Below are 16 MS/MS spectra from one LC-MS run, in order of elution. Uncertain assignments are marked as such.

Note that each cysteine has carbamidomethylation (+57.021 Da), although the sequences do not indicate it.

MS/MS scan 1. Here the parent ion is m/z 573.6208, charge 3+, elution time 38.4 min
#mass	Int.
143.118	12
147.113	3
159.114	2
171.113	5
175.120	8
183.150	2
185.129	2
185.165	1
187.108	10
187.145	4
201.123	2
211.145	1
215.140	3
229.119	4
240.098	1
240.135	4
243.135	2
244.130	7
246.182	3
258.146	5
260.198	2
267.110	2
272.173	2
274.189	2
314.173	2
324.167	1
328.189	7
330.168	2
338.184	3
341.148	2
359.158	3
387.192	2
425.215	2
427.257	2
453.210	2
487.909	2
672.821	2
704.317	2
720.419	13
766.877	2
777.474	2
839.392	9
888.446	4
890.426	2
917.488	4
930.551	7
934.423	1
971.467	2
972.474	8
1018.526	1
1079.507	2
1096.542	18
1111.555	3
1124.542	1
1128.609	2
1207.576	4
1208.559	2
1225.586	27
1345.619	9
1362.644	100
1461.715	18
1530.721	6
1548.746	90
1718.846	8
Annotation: {"y1 +R": 175.120, "y3 +YS": 425.215, "y7": 839.392, "y9 +TR": 1096.542, "y10 +E": 1225.586, "y11 +H": 1362.644, "y12 +V": 1461.715, "y12+++": 487.909, "y13 +S": 1548.746, "b2 +GI": 171.113, "b3 +S": 258.146, "y9-NH3": 1079.507, "y10-H2O": 1207.576, "y10-NH3": 1208.559, "y11-NH3": 1345.619, "y11-H2O++": 672.821, "b3-H2O": 240.135, "a2": 143.118, "precursor": 1718.846, "int SV-CO": 159.114, "int SV": 187.108, "int IS": 201.123, "int HE": 267.110, "int SVH": 324.167, "int SVHE": 453.210}
Suggested sequence: GISVHETRPTSEYSR (0.99)
Precursor error: +1.3 ppm
Bond coverage: 8 of 14
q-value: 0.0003
Measured neutral mass: 1717.841 Da
Order not shown by the fragments: G1-I2, T7-R8, P9-E12, Y13-S14

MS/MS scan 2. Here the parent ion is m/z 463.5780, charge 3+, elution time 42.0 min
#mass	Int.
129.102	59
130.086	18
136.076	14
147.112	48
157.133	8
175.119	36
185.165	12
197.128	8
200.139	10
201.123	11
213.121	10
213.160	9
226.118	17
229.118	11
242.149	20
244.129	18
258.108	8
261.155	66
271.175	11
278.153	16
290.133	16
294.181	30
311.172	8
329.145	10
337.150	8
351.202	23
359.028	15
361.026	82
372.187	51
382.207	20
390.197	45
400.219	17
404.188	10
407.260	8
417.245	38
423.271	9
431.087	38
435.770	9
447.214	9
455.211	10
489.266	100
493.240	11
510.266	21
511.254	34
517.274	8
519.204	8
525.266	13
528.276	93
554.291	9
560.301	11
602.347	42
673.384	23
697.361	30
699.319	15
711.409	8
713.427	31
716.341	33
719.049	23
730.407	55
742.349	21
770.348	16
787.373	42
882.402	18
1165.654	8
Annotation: {"y1 +K": 147.112, "y2 +N": 261.155, "y3 +E": 390.197, "y4 +V": 489.266, "y5 +I": 602.347, "y6 +A": 673.384, "y7 +G": 730.407, "b2 +KA": 200.139, "b3 +A": 271.175, "b4 +E": 400.219, "b5 +Q": 528.276, "b7 +MG": 716.341, "b8 +A": 787.373, "y1-H2O": 129.102, "y1-NH3": 130.086, "y2-NH3": 244.129, "y3-H2O": 372.187, "b4-H2O": 382.207, "b5-H2O": 510.266, "b5-NH3": 511.254, "b8-NH3": 770.348, "int IV-CO": 185.165, "int VE-CO": 201.123, "int IV": 213.160, "int VE": 229.118, "int GAI": 242.149, "int EQ": 258.108, "int AEQ": 329.145}
Suggested sequence: KAAEQMGAIVENK (0.99)
Precursor error: -0.6 ppm
Bond coverage: 11 of 12
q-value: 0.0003
Protein match: DJ-1/PfpI domain-containing protein (g.25156, A0A1B6FG62)
Measured neutral mass: 1387.712 Da
Order not shown by the fragments: K1-A2

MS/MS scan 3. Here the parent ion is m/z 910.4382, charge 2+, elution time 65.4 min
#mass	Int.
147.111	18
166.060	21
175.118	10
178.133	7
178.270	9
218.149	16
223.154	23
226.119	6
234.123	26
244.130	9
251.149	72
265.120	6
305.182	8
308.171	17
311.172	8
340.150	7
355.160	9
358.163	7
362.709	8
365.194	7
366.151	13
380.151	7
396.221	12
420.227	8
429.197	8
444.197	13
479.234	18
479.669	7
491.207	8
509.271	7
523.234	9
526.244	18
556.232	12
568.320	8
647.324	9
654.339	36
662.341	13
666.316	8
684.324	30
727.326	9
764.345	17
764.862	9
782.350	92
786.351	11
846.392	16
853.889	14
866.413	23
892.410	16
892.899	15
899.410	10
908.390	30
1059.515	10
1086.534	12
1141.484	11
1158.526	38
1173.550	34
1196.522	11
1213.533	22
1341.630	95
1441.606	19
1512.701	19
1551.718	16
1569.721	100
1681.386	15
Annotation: {"y1 +K": 147.111, "y2 +A": 218.149, "y3 +S": 305.182, "y8": 662.341, "y11 +FLD[+21.9819]": 1059.515, "y12 +N": 1173.550, "y14 +PA": 1341.630, "y16 +GN": 1512.701, "y17 +G": 1569.721, "y18++ +H": 853.889, "b2 +LH": 251.149, "b3 +G": 308.171, "b4 +G": 365.194, "b5 +N": 479.234, "b7 +PA": 647.324, "b11": 1158.526, "y17-H2O": 1551.718, "b11-NH3": 1141.484, "a2": 223.154, "int HGGN": 366.151}
Suggested sequence: LHGGNPANFLDVGGGSSAK, carrying a sodium ion in place of a proton (+21.982 Da) at an undetermined site (0.90)
Protein match: Succinate--CoA ligase [ADP-forming] subunit beta, mitochondrial (g.22201, A0A1B6FSU6)
Measured neutral mass: 1818.862 Da

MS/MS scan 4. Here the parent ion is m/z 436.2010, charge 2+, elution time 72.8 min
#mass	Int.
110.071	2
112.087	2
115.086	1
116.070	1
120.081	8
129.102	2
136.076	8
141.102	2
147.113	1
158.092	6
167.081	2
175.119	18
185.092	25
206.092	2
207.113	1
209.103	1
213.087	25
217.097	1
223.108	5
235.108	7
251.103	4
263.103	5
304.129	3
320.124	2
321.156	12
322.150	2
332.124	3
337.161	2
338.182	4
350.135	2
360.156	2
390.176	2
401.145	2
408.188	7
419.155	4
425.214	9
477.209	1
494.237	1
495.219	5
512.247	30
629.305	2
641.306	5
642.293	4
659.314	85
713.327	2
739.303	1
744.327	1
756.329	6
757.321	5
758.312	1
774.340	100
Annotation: {"y1 +R": 175.119, "y2 +Y": 338.182, "y3 +S": 425.214, "y4 +S": 512.247, "y5 +F": 659.314, "y6 +D": 774.340, "b2 +PD": 213.087, "b3 +F": 360.156, "y1-NH3": 158.092, "y2-NH3": 321.156, "y3-NH3": 408.188, "y4-H2O": 494.237, "y4-NH3": 495.219, "y5-H2O": 641.306, "y5-NH3": 642.293, "y6-H2O": 756.329, "y6-NH3": 757.321, "a2": 185.092, "int FS-CO": 207.113, "int FS-H2O": 217.097, "int SY-CO": 223.108, "int FS": 235.108, "int SY": 251.103, "int DF": 263.103, "int DFS-H2O": 332.124, "int DFS": 350.135, "Imm-R-NH3": 112.087, "Imm-F": 120.081, "Imm-Y": 136.076}
Suggested sequence: PDFSSYR (0.99)
Precursor error: +0.3 ppm
Bond coverage: 6 of 6
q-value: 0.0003
Protein match: Cytochrome b-c1 complex subunit Rieske, mitochondrial (g.17934, A0A1B6H430)
Measured neutral mass: 870.387 Da
Order not shown by the fragments: none

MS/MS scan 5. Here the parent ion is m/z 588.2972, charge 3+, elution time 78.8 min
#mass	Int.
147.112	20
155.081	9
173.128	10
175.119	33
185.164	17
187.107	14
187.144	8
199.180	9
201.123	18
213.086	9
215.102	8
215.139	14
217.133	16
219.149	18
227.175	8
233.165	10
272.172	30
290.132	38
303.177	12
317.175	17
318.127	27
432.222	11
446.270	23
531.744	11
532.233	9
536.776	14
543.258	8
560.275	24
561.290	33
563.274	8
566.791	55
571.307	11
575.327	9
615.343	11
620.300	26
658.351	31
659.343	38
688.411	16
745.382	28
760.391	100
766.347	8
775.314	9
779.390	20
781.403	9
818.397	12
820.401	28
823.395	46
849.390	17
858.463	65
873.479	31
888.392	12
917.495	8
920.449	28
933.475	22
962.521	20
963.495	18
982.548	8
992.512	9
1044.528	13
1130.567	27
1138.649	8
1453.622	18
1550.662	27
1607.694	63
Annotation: {"y1 +R": 175.119, "y2 +Q": 303.177, "y3 +E": 432.222, "y4 +Q": 560.275, "y5 +V": 659.343, "y6 +T": 760.391, "y7 +I": 873.479, "b5": 532.233, "b7 +EN": 775.314, "b8 +I": 888.392, "y4-NH3": 543.258}
Suggested sequence: SSEDLENIITVQEQR at M+2 (0.99)
Bond coverage: 9 of 14
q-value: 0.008
Measured neutral mass: 1761.870 Da (M+2 peak)
Order not shown by the fragments: S1-L5, E6-N7

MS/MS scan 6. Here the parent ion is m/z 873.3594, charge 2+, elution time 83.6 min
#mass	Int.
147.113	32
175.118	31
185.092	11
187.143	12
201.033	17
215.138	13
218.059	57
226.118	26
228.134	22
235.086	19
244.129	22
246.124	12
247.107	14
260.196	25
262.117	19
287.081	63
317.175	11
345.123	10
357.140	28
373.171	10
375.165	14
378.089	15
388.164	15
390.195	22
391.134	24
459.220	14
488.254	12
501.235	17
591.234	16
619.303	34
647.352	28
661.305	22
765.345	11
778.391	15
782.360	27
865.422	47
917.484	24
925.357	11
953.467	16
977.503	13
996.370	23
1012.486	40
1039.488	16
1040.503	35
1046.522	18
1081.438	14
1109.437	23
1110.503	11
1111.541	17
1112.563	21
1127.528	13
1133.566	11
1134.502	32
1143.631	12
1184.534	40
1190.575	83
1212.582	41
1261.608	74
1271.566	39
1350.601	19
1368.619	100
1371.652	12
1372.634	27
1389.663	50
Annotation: {"y1 +K": 147.113, "y2 +L": 260.196, "y5 +CNL": 647.352, "y6 +M": 778.391, "y7 +S": 865.422, "y8 +F": 1012.486, "y9 +D": 1127.528, "y10 +G": 1184.534, "y11 +S": 1271.566, "y12 +P": 1368.619, "b2 +GC": 218.059, "b3 +C": 378.089, "y9-NH3": 1110.503, "y12-H2O": 1350.601, "int CPS": 345.123, "int PSGD": 357.140, "int CNL": 388.164, "int PSGDFS": 591.234}
Suggested sequence: GCCPSGDFSMCNLLK (0.75)
Measured neutral mass: 1744.704 Da

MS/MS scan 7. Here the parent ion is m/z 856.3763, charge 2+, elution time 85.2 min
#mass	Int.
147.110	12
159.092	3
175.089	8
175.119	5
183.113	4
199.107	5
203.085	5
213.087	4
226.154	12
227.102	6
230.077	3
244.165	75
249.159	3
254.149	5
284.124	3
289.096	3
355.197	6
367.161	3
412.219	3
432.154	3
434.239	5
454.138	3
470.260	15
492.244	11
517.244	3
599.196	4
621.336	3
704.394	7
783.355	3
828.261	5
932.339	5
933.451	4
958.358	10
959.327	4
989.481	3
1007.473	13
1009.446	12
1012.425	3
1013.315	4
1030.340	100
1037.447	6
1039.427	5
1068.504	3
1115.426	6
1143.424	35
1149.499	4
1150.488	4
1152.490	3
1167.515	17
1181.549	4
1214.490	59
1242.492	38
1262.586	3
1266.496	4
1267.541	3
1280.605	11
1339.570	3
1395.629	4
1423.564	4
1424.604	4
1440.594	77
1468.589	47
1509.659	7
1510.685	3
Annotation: {"y2 +PK": 244.165, "y4 +PE": 470.260, "y10": 1167.515, "y11 +L": 1280.605, "y12 +D": 1395.629, "y13 +N": 1509.659, "b2 +AM": 203.085, "b4 +ND": 432.154, "b9": 1030.340, "b10 +L": 1143.424, "b11 +V": 1242.492, "b13 +PE": 1468.589, "y2-H2O": 226.154, "y3-H2O": 355.197, "y9-H2O": 989.481, "y10-H2O": 1149.499, "y10-NH3": 1150.488, "y11-H2O": 1262.586, "b9-NH3": 1013.315, "a2": 175.089, "a10": 1115.426, "a11": 1214.490, "a13": 1440.594, "int PE-CO": 199.107, "int PE": 227.102, "int ND": 230.077}
Suggested sequence: AMNDLCGMDLVPEPK plus a sodium ion in place of a proton (+21.982 Da), site not determined (0.90)
Protein match: Cytochrome c oxidase subunit 5A, mitochondrial (g.8202, A0A1B6EWA9)
Measured neutral mass: 1710.738 Da

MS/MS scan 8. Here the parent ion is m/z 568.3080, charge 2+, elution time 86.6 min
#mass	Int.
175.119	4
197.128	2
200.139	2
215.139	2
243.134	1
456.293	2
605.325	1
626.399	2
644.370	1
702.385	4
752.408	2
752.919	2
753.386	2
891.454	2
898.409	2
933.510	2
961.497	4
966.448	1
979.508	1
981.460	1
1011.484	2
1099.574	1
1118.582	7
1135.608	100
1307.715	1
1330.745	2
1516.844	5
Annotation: -
Suggested sequence: unknown
Measured neutral mass: 1134.601 Da

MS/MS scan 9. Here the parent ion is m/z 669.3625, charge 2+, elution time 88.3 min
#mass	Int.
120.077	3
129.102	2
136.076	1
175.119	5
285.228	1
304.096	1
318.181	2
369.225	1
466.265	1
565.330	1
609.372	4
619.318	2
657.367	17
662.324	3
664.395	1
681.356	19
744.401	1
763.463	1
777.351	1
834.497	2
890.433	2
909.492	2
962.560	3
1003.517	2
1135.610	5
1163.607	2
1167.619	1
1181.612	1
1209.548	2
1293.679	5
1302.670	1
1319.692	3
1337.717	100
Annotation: {"y1 +R": 175.119, "y6": 657.367, "y10": 1167.619, "b3 +GLF": 318.181, "b6 +IID[+21.9819]": 681.356, "b11": 1163.607, "y7-NH3": 777.351, "y8-NH3": 890.433, "y9-NH3": 1003.517, "a11": 1135.610, "precursor": 1337.717}
Suggested sequence: GLFIIDPQGTVR and a sodium ion in place of a proton (+21.982 Da), position not fixed by the fragments (0.40)
Measured neutral mass: 1336.710 Da

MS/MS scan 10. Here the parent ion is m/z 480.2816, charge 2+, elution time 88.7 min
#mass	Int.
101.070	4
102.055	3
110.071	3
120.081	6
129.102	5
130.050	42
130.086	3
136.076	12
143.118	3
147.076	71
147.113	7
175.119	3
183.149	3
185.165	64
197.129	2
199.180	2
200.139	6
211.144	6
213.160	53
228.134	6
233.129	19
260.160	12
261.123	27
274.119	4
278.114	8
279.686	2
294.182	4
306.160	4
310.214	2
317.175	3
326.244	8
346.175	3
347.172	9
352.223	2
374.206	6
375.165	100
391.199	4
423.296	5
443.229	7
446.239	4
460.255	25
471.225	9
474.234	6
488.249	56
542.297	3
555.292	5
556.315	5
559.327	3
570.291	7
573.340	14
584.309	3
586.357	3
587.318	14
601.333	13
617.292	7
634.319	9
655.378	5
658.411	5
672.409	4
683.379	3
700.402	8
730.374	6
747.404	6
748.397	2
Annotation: {"y1 +Q": 147.076, "y2 +I": 260.160, "y3 +N": 374.206, "y5 +PY": 634.319, "y6 +L": 747.404, "b2 +VI": 213.160, "b3 +L": 326.244, "b4 +P": 423.296, "b5 +Y": 586.357, "b6 +N": 700.402, "y1-NH3": 130.050, "y5-NH3": 617.292, "y6-NH3": 730.374, "b6-NH3": 683.379, "a2": 185.165, "a6": 672.409, "int LP-CO": 183.149, "int NI-CO": 200.139, "int LP": 211.144, "int NI": 228.134, "int PY-CO": 233.129, "int PY": 261.123, "int YN": 278.114, "int PYN": 375.165, "int YNI": 391.199, "int LPYN": 488.249, "Imm-Q": 101.070, "Imm-Y": 136.076}
Suggested sequence: VILPYNIQ (0.99)
Precursor error: -0.1 ppm
Bond coverage: 6 of 7
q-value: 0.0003
Measured neutral mass: 958.549 Da
Order not shown by the fragments: V1-I2

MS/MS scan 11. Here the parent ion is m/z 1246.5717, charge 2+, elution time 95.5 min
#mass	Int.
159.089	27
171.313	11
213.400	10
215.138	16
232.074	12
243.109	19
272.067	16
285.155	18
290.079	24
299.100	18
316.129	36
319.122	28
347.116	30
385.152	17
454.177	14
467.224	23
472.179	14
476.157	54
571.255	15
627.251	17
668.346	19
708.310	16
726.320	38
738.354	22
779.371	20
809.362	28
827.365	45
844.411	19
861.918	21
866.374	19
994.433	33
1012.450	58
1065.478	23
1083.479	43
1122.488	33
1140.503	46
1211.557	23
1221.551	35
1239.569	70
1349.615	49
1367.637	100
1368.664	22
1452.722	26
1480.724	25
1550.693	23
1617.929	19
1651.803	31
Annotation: {"b2 +EC": 290.079, "b6": 726.320, "b7 +T": 827.365, "b9 +GQ": 1012.450, "b10 +A": 1083.479, "b11 +G": 1140.503, "b12 +V": 1239.569, "b13 +Q": 1367.637, "b14 +I": 1480.724, "b16 +GN": 1651.803, "b17++ +A": 861.918, "b2-H2O": 272.067, "b3-H2O": 385.152, "b4-H2O": 472.179, "b5-H2O": 571.255, "b6-H2O": 708.310, "b7-H2O": 809.362, "b8-H2O": 866.374, "b9-H2O": 994.433, "b10-H2O": 1065.478, "b11-H2O": 1122.488, "b12-H2O": 1221.551, "b13-H2O": 1349.615, "a14": 1452.722, "int AC": 232.074, "int GNA": 243.109, "int GVQ": 285.155, "int WE": 316.129, "int CW-CO": 319.122, "int CW": 347.116, "int CWE": 476.157, "Imm-W": 159.089}
Suggested sequence: ECISVHTGQAGVQIGNACWELY (0.99)
Precursor error: +1.1 ppm
Bond coverage: 11 of 21
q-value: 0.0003
Protein match: Tubulin alpha chain (g.28695, A0A1B6G7P2)
Measured neutral mass: 2491.129 Da
Order not shown by the fragments: E1-C2, I3-H6, G8-Q9, G15-N16, C18-Y22

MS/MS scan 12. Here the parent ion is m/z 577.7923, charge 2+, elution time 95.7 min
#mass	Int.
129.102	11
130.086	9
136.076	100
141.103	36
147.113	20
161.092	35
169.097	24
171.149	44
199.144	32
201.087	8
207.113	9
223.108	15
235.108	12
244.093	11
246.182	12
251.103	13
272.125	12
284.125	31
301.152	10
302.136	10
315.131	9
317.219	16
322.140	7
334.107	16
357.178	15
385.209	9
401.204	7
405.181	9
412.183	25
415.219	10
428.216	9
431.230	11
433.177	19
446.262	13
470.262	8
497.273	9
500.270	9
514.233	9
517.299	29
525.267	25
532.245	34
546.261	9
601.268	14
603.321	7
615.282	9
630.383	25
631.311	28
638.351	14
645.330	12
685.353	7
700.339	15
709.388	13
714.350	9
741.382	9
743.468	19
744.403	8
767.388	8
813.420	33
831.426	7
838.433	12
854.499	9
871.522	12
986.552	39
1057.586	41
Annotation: {"y2 +AA": 161.092, "b2 +VV": 199.144, "b5 +MSD": 532.245, "b6 +V": 631.311, "b7 +L": 744.403, "b8 +S": 831.426, "b5-H2O": 514.233, "b8-H2O": 813.420, "a2": 171.149, "a6": 603.321, "int SDV-H2O": 284.125, "int SDV": 302.136, "int SYA": 322.140, "int MSD": 334.107, "int SDVL": 415.219, "int VMSD": 433.177, "Imm-Y": 136.076}
Suggested sequence: VVMSDVLSYAA (0.99)
Precursor error: +1.0 ppm
Bond coverage: 6 of 10
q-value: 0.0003
Protein match: Cytosol aminopeptidase domain-containing protein (g.27273, A0A1B6GLC1)
Measured neutral mass: 1153.570 Da
Order not shown by the fragments: M3-D5

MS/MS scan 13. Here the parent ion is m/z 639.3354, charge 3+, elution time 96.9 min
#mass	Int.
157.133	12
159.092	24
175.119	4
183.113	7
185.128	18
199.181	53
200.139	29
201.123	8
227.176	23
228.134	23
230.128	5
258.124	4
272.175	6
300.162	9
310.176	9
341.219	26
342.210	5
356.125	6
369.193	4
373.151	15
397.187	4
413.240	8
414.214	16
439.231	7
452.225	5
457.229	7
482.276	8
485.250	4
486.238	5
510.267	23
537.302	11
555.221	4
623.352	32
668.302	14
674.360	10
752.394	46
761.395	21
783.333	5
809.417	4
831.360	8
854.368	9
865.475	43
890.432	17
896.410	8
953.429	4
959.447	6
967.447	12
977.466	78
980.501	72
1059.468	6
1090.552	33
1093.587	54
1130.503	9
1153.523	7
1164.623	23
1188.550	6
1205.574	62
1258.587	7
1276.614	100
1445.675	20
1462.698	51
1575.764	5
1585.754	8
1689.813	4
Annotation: -
Suggested sequence: unassigned
Measured neutral mass: 1914.984 Da

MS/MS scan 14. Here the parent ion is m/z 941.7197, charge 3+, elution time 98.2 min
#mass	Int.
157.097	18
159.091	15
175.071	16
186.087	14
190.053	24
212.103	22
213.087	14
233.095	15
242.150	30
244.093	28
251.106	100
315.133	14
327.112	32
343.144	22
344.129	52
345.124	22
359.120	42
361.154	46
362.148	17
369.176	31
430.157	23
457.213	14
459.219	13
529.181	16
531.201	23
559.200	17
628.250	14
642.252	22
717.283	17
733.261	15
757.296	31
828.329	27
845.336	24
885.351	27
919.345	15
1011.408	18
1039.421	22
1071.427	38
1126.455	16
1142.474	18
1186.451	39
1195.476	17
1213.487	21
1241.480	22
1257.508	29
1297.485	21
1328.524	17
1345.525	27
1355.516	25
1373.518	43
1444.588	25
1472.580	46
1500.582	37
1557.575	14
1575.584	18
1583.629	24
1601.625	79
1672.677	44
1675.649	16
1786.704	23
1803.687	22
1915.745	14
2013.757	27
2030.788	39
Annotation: {"y2 +TM": 251.106, "b6": 733.261, "b7 +W": 919.345, "b10 +QGH": 1241.480, "b11 +S": 1328.524, "b13 +SC": 1575.584, "b15 +VE": 1803.687, "y2-H2O": 233.095, "y3-H2O": 361.154, "b13-H2O": 1557.575, "a2": 175.071, "a10": 1213.487, "Imm-W": 159.091}
Suggested sequence: DSPSCWWQGHSSCVEANEDVLQTM (0.90)
Precursor error: +0.1 ppm
Bond coverage: 7 of 23
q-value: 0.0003
Protein match: Uncharacterized protein (g.10004, A0A1B6F503)
Measured neutral mass: 2822.137 Da
Order not shown by the fragments: D1-W6, Q8-H10, S12-C13, V14-E15, A16-Q22, T23-M24

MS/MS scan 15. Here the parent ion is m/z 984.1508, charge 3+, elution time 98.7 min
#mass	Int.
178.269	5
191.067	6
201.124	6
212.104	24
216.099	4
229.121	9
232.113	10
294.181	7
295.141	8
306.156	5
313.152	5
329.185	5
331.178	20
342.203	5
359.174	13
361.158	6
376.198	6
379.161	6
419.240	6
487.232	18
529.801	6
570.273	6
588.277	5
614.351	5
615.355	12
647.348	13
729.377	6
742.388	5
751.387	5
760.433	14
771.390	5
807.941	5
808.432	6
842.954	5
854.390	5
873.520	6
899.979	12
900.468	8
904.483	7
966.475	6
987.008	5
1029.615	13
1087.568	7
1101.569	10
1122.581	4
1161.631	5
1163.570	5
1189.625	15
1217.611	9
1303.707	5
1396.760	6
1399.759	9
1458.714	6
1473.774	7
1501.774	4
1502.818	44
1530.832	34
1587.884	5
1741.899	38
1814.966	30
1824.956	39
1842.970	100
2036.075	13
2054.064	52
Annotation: {"y2 +GD": 191.067, "b2 +ID": 229.121, "b3 +L": 342.203, "b6 +PAH": 647.348, "b7 +L": 760.433, "b8 +I": 873.520, "b9 +R": 1029.615, "b13": 1530.832, "b15++ +PG": 842.954, "b16 +G": 1741.899, "b17 +T": 1842.970, "b20 +PGG": 2054.064, "b17-H2O": 1824.956, "b20-H2O": 2036.075, "a2": 201.124, "a17": 1814.966, "int PGG": 212.104, "int GGT": 216.099, "int PAH": 306.156, "int PGGT": 313.152, "int PGGF": 359.174, "int LPAH": 419.240, "int PGGFQ": 487.232, "int PGGFQT": 588.277}
Suggested sequence: IDLPAHLIRPICMPGGTPGGFQTCVAGD (0.90)
Precursor error: +0.2 ppm
Bond coverage: 12 of 27
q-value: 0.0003
Protein match: Uncharacterized protein (g.10004, A0A1B6F503)
Measured neutral mass: 2949.431 Da
Order not shown by the fragments: I1-D2, P4-H6, P10-M13, P14-G15, P18-G20, F21-A26, G27-D28

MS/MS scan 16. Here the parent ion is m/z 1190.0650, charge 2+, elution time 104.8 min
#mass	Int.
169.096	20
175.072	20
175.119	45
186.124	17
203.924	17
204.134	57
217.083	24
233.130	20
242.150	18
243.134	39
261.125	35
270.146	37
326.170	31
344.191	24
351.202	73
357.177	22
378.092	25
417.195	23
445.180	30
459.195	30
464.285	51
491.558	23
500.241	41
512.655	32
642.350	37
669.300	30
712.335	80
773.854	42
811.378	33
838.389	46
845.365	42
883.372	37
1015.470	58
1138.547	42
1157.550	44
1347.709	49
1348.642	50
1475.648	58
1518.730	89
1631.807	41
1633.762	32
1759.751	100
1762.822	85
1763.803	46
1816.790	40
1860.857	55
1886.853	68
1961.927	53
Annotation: {"y2 +GK": 204.134, "y3 +F": 351.202, "y4 +L": 464.285, "y9": 1015.470, "y13": 1518.730, "y14 +D": 1633.762, "y15 +E": 1762.822, "b2 +SS": 175.072, "b4 +IE": 417.195, "b15": 1759.751, "b16 +G": 1816.790, "y2-H2O": 186.124, "b3-H2O": 270.146, "b5-H2O": 500.241}
Suggested sequence: SSIETVEDYNLIEEDGVLFGK plus a sodium ion in place of a proton (+21.982 Da), site not determined (0.90)
Protein match: Peptidase M20 dimerisation domain-containing protein (g.20345, A0A1B6FBB2)
Measured neutral mass: 2378.115 Da

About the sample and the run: Spermatostyles microdissected from seminal vesicles, sperm removed, solubilised in Laemmli buffer, separated by SDS-PAGE into 4 slices, in-gel trypsin digestion; nanoLC C18 90 min gradient on Orbitrap Fusion Lumos, data-dependent top-20 CID MS/MS. Recorded for this sample: organism: Cuerna striata; material: spermatostyles (pooled from several males); extract: SDS-PAGE gel slice, in-gel tryptic digest; fraction: gel slice 4. Proteolysis: trypsin. Analysis was carried out on Orbitrap Fusion Lumos.